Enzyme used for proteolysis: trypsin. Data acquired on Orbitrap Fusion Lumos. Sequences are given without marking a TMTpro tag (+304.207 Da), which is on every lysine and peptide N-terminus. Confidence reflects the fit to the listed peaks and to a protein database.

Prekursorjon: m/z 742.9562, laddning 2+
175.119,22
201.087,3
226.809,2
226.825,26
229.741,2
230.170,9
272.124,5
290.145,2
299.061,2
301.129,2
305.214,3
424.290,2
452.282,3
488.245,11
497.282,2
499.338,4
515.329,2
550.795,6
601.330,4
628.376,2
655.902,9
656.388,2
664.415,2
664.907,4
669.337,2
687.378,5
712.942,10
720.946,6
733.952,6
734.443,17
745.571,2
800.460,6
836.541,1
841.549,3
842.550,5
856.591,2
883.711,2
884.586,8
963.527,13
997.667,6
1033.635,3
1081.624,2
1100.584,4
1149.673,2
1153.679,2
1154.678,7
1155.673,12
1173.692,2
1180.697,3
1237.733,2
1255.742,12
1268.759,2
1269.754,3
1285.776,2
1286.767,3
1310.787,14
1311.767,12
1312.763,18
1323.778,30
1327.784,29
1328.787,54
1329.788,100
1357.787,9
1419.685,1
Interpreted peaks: 175.12 [y1 +R] | 290.15 [y2 +D] | 488.25 [y4 +PT] | 601.33 [y5 +L] | 1033.64 [y6 +K] | 452.28 [b1 +F] | 884.59 [b2 +K] | 997.67 [b3 +L] | 1310.79 [b6 +PTD] | 655.90 [b6++] | 424.29 [a1] | 856.59 [a2] | 733.95 [prec-H2O++] | 734.44 [prec-NH3++] | 305.21 [whole tag]
Shortlist:
1) FKLPTDR: very high, 98%
Mods: only the fixed ones
Theoretical neutral mass: 1483.9008 Da
Precursor error: -2.0 ppm
Matched intensity: 20%
Neutral mass: 1483.898 Da